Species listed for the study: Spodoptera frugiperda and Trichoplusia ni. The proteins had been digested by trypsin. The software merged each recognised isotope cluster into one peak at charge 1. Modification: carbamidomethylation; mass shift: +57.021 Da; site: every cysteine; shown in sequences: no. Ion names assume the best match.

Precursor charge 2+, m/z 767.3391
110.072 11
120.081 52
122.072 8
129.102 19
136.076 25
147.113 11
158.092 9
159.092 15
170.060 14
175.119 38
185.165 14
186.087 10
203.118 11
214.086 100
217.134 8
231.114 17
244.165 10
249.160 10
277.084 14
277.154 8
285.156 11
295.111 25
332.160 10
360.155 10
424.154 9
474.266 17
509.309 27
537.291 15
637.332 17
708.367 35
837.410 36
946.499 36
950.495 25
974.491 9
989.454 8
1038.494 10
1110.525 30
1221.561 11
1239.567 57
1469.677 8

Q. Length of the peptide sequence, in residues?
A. Residue count: 12.

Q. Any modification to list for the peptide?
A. Yes. Modification(s): oxidation on M2.

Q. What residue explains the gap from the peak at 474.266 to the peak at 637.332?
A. Between the peaks lies a gap of 163.066, matching tyrosine (Y), for which the residue mass is 163.063.

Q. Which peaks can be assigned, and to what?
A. y1 +R at 175.119, y4 +GLE at 474.266, y5 +Y at 637.332, y6 +A at 708.367, y7 +E at 837.410, y8 +L at 950.495, y9 +C at 1110.525, y10 +E at 1239.567, b2 +FM[+15.9949] at 295.111, b3 +E at 424.154, y1-17 at 158.092, y10-18 at 1221.561, b2-64 at 231.114, b3-64 at 360.155, M[+15.9949]E internal at 277.084, immonium F at 120.081, immonium Y at 136.076

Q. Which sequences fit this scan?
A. FM[+15.9949]ECLEAYGLER - firm, 99%

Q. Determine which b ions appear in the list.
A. b2 and b3.

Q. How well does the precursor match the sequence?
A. The calculated m/z comes out at 767.3393, for an error of -0.2 ppm.

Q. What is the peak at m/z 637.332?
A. m/z 637.332 is assigned as y5, that is, the last 5 residues (YGLER), charge 1+.